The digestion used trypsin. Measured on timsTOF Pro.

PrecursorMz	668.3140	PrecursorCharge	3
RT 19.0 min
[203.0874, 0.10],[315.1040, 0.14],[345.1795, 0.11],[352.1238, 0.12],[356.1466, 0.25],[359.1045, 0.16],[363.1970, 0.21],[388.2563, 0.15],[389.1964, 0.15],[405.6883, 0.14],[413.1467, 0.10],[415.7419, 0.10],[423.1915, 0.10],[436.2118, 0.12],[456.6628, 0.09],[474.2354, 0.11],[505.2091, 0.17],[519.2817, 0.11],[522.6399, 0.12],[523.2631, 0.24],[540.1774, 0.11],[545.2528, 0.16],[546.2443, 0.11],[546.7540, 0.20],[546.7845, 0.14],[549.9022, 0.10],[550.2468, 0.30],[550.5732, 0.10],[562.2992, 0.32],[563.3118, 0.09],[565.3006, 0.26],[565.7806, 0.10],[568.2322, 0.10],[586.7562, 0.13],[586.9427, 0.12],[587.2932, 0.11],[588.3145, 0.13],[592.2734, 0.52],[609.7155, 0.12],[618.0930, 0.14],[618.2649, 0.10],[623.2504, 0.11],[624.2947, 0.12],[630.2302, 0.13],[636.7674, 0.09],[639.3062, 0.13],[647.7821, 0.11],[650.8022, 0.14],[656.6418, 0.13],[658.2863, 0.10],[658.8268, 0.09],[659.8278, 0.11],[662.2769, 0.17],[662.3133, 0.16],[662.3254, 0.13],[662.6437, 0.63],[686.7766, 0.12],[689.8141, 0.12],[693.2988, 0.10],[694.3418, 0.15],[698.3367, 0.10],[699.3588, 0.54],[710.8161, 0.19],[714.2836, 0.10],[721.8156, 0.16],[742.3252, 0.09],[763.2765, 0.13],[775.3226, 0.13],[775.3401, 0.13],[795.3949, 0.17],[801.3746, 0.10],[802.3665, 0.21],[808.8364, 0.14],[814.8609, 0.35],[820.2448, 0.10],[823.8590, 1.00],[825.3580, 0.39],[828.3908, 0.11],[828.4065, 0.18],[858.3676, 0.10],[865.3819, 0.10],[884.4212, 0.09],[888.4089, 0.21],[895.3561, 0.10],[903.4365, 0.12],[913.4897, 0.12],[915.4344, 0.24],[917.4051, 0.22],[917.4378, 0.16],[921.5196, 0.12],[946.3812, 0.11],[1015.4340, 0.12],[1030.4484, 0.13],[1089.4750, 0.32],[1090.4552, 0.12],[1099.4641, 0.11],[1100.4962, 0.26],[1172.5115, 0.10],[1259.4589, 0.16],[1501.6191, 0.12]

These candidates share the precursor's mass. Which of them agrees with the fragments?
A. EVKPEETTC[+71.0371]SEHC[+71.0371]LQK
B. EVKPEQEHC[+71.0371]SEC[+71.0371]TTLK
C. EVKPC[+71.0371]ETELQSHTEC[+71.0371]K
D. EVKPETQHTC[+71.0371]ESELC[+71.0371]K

Choose A, EVKPEETTC[+71.0371]SEHC[+71.0371]LQK. Matches among the b and y ions: 10 for A, 3 for B, 2 for C and 3 for D.

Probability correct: 99%
Interpreted peaks:
388.2563 y_3
562.2992 y_4
699.3588 y_5
828.4065 y_6
915.4344 y_7
1089.4750 y_8
545.2528 y_8++
710.8161 y_11++
775.3401 y_12++
823.8590 y_13++
592.2734 y_14+++
1172.5115 y_9-H2O
586.7562 y_9-H2O++
814.8609 y_13-H2O++
565.3006 b_5-H2O
694.3418 b_6-H2O
795.3949 b_7-H2O
662.3133 p-H2O+++
662.6437 p-NH3+++
356.1466 int(PEE)